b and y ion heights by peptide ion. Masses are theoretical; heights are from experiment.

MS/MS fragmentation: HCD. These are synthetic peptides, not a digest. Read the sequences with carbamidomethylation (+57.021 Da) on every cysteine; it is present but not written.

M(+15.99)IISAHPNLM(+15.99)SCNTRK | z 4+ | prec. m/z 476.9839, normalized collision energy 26
147.113 / 3 [y1]
261.127 / 8 [b2]
335.173 / 2 [b6^2]
339.671 / 1 [y5^2]
374.211 / 4 [b3]
383.187 / 2 [y6^2]
404.262 / 2 [y3]
412.866 / 29 [y10^3]
458.552 / 7 [y11^3]
461.243 / 100 [b4]
482.231 / 8 [y12^3]
511.242 / 34 [y13^3]
513.247 / 4 [y8^2]
518.305 / 7 [y4]
532.280 / 1 [b5]
548.936 / 60 [y14^3]
570.268 / 4 [y9^2]
570.781 / 3 [b10^2]
586.631 / 5 [y15^3]
614.297 / 1 [b11^2]
618.795 / 37 [y10^2]
669.339 / 2 [b6]
678.335 / 4 [y5]
687.324 / 4 [y11^2]
722.843 / 3 [y12^2]
765.367 / 6 [y6]
766.359 / 14 [y13^2]
822.901 / 2 [y14^2]
1236.582 / 1 [y10]

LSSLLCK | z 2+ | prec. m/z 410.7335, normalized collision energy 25
147.113 / 3 [y1]
201.123 / 38 [b2]
288.155 / 2 [b3]
307.143 / 17 [y2]
310.675 / 2 [y5^2]
354.191 / 2 [y6^2]
401.239 / 1 [b4]
420.228 / 23 [y3]
533.312 / 12 [y4]
620.344 / 100 [y5]
707.376 / 98 [y6]

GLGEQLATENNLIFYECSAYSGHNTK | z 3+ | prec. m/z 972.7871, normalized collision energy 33
147.113 / 20 [y1]
171.113 / 51 [b2]
228.134 / 47 [b3]
248.160 / 14 [y2]
357.177 / 20 [b4]
362.203 / 31 [y3]
485.235 / 25 [b5]
499.262 / 33 [y4]
556.284 / 44 [y5]
562.743 / 17 [y10^2]
598.320 / 41 [b6]
643.316 / 100 [y6]
669.357 / 21 [b7]
806.379 / 67 [y7]
877.416 / 41 [y8]
964.448 / 74 [y9]
1013.490 / 29 [b10]
1124.479 / 66 [y10]
1124.502 / 66 [y19^2]
1127.533 / 15 [b11]
1240.617 / 20 [b12]
1253.521 / 68 [y11]
1416.585 / 63 [y12]
1563.653 / 93 [y13]
1676.737 / 30 [y14]

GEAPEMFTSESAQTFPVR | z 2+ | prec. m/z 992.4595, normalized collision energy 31
175.119 / 10 [y1]
187.071 / 21 [b2]
258.108 / 11 [b3]
371.240 / 42 [y3]
518.309 / 16 [y4]
615.244 / 6 [b6]
619.356 / 14 [y5]
747.415 / 13 [y6]
762.313 / 5 [b7]
818.452 / 18 [y7]
863.909 / 18 [y15^2]
905.484 / 43 [y8]
1034.526 / 29 [y9]
1121.559 / 62 [y10]
1222.606 / 100 [y11]
1369.675 / 85 [y12]
1500.715 / 38 [y13]
1629.758 / 14 [y14]
1726.811 / 16 [y15]

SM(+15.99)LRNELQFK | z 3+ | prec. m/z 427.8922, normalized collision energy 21
147.113 / 3 [y1]
211.624 / 1 [y3^2]
235.075 / 14 [b2]
252.634 / 4 [b4^2]
268.166 / 1 [y4^2]
294.181 / 5 [y2]
309.655 / 2 [b5^2]
348.159 / 1 [b3]
374.176 / 9 [b6^2]
389.708 / 1 [y6^2]
430.718 / 2 [b7^2]
467.759 / 12 [y7^2]
494.748 / 2 [b8^2]
504.260 / 1 [b4]
524.301 / 100 [y8^2]
535.324 / 10 [y4]
568.282 / 1 [b9^2]
597.819 / 17 [y9^2]
618.303 / 2 [b5]
664.366 / 2 [y5]
747.345 / 4 [b6]
778.409 / 2 [y6]
860.429 / 1 [b7]
988.488 / 1 [b8]

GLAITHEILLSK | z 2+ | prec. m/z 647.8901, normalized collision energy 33
147.113 / 84 [y1]
171.113 / 81 [b2]
234.145 / 65 [y2]
242.150 / 100 [b3]
347.229 / 19 [y3]
420.253 / 17 [y7^2]
460.313 / 12 [y4]
470.777 / 25 [y8^2]
527.319 / 24 [y9^2]
562.837 / 33 [y10^2]
702.440 / 25 [y6]
722.383 / 29 [b7]
835.467 / 33 [b8]
839.499 / 37 [y7]
940.546 / 56 [y8]
948.551 / 26 [b9]

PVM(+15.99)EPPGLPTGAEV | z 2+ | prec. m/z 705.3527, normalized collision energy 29
118.086 / 2 [y1]
197.128 / 3 [b2]
247.129 / 9 [y2]
344.164 / 13 [b3]
473.206 / 20 [b4]
570.259 / 7 [b5]
573.288 / 61 [y6]
724.333 / 15 [b7]
837.417 / 100 [b8]
937.499 / 9 [y10]
1092.539 / 3 [b11]
1163.577 / 4 [b12]

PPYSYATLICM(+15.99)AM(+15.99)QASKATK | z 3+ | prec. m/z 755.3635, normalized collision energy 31
147.113 / 35 [y1]
248.160 / 28 [y2]
319.198 / 20 [y3]
358.176 / 21 [b3]
440.731 / 12 [y8^2]
447.293 / 15 [y4]
534.325 / 24 [y5]
549.768 / 7 [y10^2]
605.362 / 42 [y6]
608.271 / 10 [b5]
629.783 / 37 [y11^2]
679.309 / 17 [b6]
733.420 / 28 [y7]
780.356 / 46 [b7]
880.456 / 34 [y8]
893.440 / 100 [b8]
910.441 / 10 [y16^2]
951.493 / 28 [y9]
953.957 / 17 [y17^2]
1006.524 / 62 [b9]
1035.489 / 18 [y18^2]
1084.015 / 26 [y19^2]
1098.528 / 20 [y10]
1166.555 / 12 [b10]
1258.559 / 23 [y11]

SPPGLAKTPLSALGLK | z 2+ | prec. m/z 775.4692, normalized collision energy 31
147.113 / 16 [y1]
185.092 / 55 [b2]
260.197 / 11 [y2]
282.145 / 8 [b3]
317.218 / 23 [y3]
339.166 / 15 [b4]
430.302 / 10 [y4]
452.250 / 26 [b5]
501.340 / 4 [y5]
523.287 / 24 [b6]
525.303 / 1 [b11^2]
560.822 / 3 [b12^2]
588.372 / 10 [y6]
606.390 / 1 [y12^2]
634.900 / 3 [y13^2]
645.874 / 6 [b14^2]
651.382 / 9 [b7]
683.427 / 57 [y14^2]
731.953 / 100 [y15^2]
752.430 / 12 [b8]
798.508 / 53 [y8]
899.556 / 43 [y9]
962.567 / 1 [b10]
1027.651 / 36 [y10]
1049.599 / 8 [b11]
1098.688 / 45 [y11]
1120.636 / 7 [b12]
1211.772 / 8 [y12]
1233.720 / 5 [b13]
1268.794 / 23 [y13]
1290.742 / 5 [b14]
1365.846 / 90 [y14]
1403.826 / 3 [b15]

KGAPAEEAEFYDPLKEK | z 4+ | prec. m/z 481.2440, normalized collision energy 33
147.113 / 17 [y1]
177.610 / 1 [b4^2]
186.124 / 4 [b2]
213.129 / 3 [b5^2]
257.161 / 29 [b3]
276.155 / 12 [y2]
277.650 / 2 [b6^2]
307.697 / 21 [y5^2]
342.172 / 3 [b7^2]
354.214 / 33 [b4]
365.211 / 8 [y6^2]
377.690 / 1 [b8^2]
404.250 / 17 [y3]
425.251 / 77 [b5]
446.742 / 16 [y7^2]
517.334 / 6 [y4]
520.277 / 39 [y8^2]
554.293 / 60 [b6]
555.938 / 1 [y14^3]
584.798 / 12 [y9^2]
614.387 / 100 [y5]
620.316 / 10 [y10^2]
683.336 / 37 [b7]
684.838 / 4 [y11^2]
729.414 / 36 [y6]
754.373 / 11 [b8]
883.416 / 3 [b9]
892.477 / 27 [y7]
1039.546 / 12 [y8]
1168.589 / 1 [y9]

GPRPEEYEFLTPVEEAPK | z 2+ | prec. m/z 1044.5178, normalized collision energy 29
147.113 / 8 [y1]
244.166 / 100 [y2]
311.183 / 7 [b3]
315.203 / 22 [y3]
444.245 / 12 [y4]
537.278 / 5 [b5]
573.288 / 14 [y5]
609.793 / 5 [b10^2]
660.317 / 11 [b11^2]
769.409 / 34 [y7]
822.899 / 6 [b14^2]
870.457 / 8 [y8]
922.939 / 11 [b16^2]
958.427 / 11 [b8]
983.541 / 4 [y9]
1105.495 / 10 [b9]
1130.609 / 6 [y10]
1218.579 / 18 [b10]
1319.627 / 47 [b11]
1515.748 / 8 [b13]
1644.790 / 11 [b14]
1773.833 / 9 [b15]
1844.870 / 26 [b16]

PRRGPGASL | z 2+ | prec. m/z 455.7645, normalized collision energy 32
132.102 / 50 [y1]
219.134 / 100 [y2]
254.161 / 17 [b2]
311.183 / 13 [b6^2]
346.701 / 21 [b7^2]
390.217 / 74 [b8^2]
407.238 / 21 [y8^2]
410.262 / 12 [b3]
444.245 / 16 [y5]
501.267 / 16 [y6]
657.368 / 30 [y7]

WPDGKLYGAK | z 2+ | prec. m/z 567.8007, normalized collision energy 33
147.113 / 60 [y1]
275.171 / 22 [y3]
368.721 / 5 [y7^2]
426.235 / 20 [y8^2]
438.235 / 33 [y4]
474.761 / 100 [y9^2]
551.319 / 48 [y5]
736.435 / 33 [y7]
851.462 / 46 [y8]
948.515 / 95 [y9]